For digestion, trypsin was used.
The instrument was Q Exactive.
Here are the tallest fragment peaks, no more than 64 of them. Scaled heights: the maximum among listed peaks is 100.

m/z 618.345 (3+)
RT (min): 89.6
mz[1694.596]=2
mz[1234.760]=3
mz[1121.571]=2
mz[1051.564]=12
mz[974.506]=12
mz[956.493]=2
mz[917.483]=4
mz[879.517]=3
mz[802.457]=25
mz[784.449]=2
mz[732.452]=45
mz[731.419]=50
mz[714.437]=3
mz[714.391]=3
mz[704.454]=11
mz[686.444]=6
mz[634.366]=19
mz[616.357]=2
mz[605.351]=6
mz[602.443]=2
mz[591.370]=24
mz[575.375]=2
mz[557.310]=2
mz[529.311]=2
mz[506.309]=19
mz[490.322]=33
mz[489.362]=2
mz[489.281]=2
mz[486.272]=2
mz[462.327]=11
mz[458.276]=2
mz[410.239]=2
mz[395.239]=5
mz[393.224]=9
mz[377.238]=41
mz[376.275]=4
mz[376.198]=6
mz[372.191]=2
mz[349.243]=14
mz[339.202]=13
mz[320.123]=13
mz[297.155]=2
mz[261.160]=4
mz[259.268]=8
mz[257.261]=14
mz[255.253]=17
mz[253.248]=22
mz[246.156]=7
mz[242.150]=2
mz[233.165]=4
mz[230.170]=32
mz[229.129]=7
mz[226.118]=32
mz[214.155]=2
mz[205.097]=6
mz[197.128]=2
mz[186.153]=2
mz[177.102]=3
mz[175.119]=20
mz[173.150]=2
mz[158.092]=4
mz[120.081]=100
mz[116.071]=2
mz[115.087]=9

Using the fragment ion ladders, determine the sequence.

The precursor sits at m/z 618.345 with charge 3+, so the neutral mass is 1852.013 Da.

y ladder (C-terminus first), start = water + proton (19.018):
y1 175.119: +156.101 = R
y2 246.156: +71.037 = A
y3 393.224: +147.068 = F
y4 506.309: +113.085 = L/I
y5 634.366: +128.057 = Q
y6 731.419: +97.053 = P
y7 802.457: +71.038 = A
y8 917.483: +115.026 = D
y9 974.506: +57.023 = G
y10 1121.571: +147.065 = F
What remains between the final y ion and the whole peptide (MH+)? 731.45 = a gap of unknown composition

b ladder, starting at 1.007 for a proton, read from the N-terminus:
b1 377.238: +376.231 = F with the terminal +229.16
b2 490.322: +113.084 = L/I
b4 732.452: +242.130 = tentatively E + L/I, order unknown
b5 879.517: +147.065 = F
b7 1051.564: +172.047 = tentatively D + G, order unknown

These steps get as far as [TMT6plex]-FL<gap 242.130>FGDAPQLFAR, leaving the gaps open. Read L as L or I.

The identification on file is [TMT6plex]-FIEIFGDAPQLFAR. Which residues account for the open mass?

242.130: EI, 242.127 by calculation
Peptide mass: 1852.009 Da (calculated).

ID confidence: 0.99
Assigned peaks: 120.081 (imm(F)), 158.092 (y1-NH3+), 175.119 (y1+), 177.102 (internal FG-CO), 205.097 (internal FG), 214.155 (internal QL-CO), 226.118 (internal PQ), 229.129 (y2-NH3+), 230.170 (cleaved tag), 233.165 (internal IF-CO), 242.150 (internal QL), 246.156 (y2+), 261.160 (internal IF), 297.155 (internal APQ), 320.123 (internal FGD), 339.202 (internal PQL), 349.243 (a1+), 376.198 (y3-NH3+), 377.238 (b1+), 393.224 (y3+), 410.239 (internal APQL), 462.327 (a2+), 486.272 (internal PQLF), 489.281 (y4-NH3+), 490.322 (b2+), 506.309 (y4+), 557.310 (internal PQLFA), 591.370 (a3+), 634.366 (y5+), 704.454 (a4+), 714.391 (y6-NH3+), 714.437 (b4-H2O+), 731.419 (y6+), 732.452 (b4+), 802.457 (y7+), 879.517 (b5+), 917.483 (y8+), 956.493 (y9-H2O+), 974.506 (y9+), 1051.564 (b7+), 1121.571 (y10+)